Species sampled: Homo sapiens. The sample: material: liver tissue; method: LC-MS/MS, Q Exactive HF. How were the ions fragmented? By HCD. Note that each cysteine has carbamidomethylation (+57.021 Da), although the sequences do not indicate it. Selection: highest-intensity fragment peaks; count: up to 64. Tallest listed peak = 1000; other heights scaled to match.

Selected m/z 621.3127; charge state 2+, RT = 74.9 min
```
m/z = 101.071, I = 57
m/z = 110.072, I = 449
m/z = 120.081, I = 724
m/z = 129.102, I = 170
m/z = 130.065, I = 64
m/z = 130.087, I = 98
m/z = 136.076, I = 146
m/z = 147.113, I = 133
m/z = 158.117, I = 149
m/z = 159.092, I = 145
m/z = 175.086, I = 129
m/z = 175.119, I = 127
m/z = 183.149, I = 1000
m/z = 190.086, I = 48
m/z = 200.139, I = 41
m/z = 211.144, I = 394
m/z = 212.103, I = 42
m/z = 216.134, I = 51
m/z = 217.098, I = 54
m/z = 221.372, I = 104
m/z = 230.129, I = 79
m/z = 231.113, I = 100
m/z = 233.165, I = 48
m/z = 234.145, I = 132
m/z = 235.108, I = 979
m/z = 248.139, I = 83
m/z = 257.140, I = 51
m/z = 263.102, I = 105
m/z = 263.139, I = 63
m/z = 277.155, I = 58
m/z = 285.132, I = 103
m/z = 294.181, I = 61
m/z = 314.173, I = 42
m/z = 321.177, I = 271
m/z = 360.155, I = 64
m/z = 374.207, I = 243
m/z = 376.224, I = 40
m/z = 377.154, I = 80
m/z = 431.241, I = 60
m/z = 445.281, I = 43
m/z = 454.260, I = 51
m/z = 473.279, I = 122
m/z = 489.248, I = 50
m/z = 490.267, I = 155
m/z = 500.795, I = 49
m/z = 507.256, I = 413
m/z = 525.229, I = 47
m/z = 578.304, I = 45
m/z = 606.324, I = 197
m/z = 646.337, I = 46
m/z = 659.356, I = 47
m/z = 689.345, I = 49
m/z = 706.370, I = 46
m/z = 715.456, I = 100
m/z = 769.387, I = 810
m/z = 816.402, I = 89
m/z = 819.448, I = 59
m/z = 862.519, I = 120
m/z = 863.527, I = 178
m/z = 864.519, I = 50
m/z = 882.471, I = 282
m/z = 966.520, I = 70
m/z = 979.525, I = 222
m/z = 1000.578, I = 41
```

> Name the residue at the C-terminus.
That is lysine (K).

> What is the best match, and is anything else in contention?
N(deam)FPIYVWSSK
Confidence: 0.99

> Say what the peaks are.
120.081 is imm F, 129.102 is y1-H2O, 130.087 is y1-NH3, 136.076 is imm Y, 147.113 is y1, 159.092 is imm W, 183.149 is internal PI-CO, 211.144 is internal PI, 216.134 is y2-H2O, 234.145 is y2, 235.108 is a2, 263.102 is b2, 263.139 is internal YV, 277.155 is internal IY, 321.177 is y3, 360.155 is b3, 374.207 is internal PIY, 376.224 is internal IYV, 473.279 is internal PIYV, 489.248 is y4-H2O, 490.267 is y8++, 507.256 is y4, 606.324 is y5, 659.356 is internal PIYVW, 769.387 is y6, 882.471 is y7, 979.525 is y8

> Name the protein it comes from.
Endoplasmin (HSP90B1, P14625), residues 276 to 285.